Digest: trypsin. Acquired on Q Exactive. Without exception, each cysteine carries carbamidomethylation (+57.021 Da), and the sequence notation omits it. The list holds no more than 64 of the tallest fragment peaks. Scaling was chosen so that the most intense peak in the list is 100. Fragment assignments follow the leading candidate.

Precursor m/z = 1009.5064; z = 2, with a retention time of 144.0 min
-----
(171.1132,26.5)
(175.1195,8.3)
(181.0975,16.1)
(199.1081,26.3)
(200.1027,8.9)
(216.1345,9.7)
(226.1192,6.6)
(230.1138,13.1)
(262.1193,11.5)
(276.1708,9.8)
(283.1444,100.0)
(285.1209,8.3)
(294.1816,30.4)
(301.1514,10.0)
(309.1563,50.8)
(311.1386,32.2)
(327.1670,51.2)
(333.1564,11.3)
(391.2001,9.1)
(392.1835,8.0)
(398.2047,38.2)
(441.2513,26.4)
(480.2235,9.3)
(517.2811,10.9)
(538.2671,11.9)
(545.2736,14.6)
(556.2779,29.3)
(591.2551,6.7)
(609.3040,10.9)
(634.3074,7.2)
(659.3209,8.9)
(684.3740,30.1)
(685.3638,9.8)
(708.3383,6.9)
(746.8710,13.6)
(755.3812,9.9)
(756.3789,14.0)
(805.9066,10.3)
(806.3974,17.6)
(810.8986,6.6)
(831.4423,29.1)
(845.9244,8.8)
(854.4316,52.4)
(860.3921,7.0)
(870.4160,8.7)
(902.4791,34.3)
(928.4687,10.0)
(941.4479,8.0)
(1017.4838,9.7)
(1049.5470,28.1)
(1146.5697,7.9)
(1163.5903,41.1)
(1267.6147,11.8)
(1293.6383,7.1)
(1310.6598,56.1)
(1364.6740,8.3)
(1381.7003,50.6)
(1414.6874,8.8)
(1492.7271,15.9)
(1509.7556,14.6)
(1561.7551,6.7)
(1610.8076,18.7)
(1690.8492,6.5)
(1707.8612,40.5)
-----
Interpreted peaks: 171.1132: PT-CO internal, 181.0975: PT-H2O internal, 199.1081: PT internal, 200.1027: QA internal, 230.1138: TQ internal, 262.1193: FN internal, 276.1708: y(2)-H2O, 283.1444: a(2), 294.1816: y(2), 301.1514: TQA internal, 309.1563: PTQ-H2O internal, 311.1386: b(2), 327.1670: PTQ internal, 333.1564: AFN internal, 391.2001: FKD internal, 398.2047: PTQA internal, 441.2513: y(3), 480.2235: AFNF internal, 538.2671: y(4)-H2O, 545.2736: PTQAF internal, 556.2779: y(4), 659.3209: PTQAFN internal, 684.3740: y(5), 708.3383: b(6), 746.8710: y(12)-NH3++, 755.3812: y(12)++, 805.9066: y(13)++, 831.4423: y(6), 845.9244: y(14)-NH3++, 854.4316: y(14)++, 902.4791: y(7), 1049.5470: y(8), 1146.5697: y(9)-NH3, 1163.5903: y(9), 1293.6383: y(10)-NH3, 1310.6598: y(10), 1364.6740: y(11)-NH3, 1381.7003: y(11), 1492.7271: y(12)-NH3, 1509.7556: y(12), 1610.8076: y(13), 1707.8612: y(14)
Peptide matches:
#1 YFPTQAFNFAFKDFFK - 99%
Formula: C103H132N20O23
Calculated monoisotopic mass: 2016.9774 Da
Mass error: +10.3 ppm
Explained intensity: 84%
Measured neutral mass: 2016.998 Da
Residues the ladder does not order: Y1-F2, F15-K16